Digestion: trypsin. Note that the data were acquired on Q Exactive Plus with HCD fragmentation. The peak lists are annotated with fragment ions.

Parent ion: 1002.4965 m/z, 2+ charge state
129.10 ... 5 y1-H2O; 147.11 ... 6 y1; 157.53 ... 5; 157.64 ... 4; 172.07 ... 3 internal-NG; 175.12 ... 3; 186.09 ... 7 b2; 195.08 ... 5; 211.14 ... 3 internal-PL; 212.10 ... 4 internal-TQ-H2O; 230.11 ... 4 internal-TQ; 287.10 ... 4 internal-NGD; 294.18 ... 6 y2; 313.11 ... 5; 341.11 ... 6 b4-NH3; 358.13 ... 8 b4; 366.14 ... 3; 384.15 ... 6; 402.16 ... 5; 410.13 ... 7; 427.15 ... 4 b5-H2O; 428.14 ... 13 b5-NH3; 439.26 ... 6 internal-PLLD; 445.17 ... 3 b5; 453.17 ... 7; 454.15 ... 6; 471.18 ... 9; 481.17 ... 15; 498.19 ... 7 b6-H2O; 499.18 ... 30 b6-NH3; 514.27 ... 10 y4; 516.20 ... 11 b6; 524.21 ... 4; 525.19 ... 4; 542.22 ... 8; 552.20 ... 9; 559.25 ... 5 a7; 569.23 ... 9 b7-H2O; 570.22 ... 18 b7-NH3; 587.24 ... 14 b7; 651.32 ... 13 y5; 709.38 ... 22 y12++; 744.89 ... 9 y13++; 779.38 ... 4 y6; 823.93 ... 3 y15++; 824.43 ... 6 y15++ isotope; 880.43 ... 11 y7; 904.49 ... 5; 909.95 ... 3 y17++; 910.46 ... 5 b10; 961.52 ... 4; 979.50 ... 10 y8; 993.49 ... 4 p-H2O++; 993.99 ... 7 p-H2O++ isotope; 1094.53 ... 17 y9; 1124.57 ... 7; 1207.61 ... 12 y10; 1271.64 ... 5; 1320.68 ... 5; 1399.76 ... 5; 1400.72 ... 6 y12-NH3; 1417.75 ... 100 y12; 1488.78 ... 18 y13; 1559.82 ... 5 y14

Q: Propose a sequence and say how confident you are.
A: ANGDSAAPLLDVTQHGYFK
Est. probability: 98%

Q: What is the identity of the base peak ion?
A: m/z 1417.75 is y12: the last 12 residues (PLLDVTQHGYFK), charge 1+.

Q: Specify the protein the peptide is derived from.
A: phosphoserine transaminase (AXG93_4368s2020, A0A176VZU4), residues 90 to 108; the same sequence is also encoded elsewhere (other genes: 1).

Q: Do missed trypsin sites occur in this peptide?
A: Count: 0.

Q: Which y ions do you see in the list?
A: y1, y2, y4, y5, y6, y7, y8, y9, y10, y12, y13, y14, y15 and y17.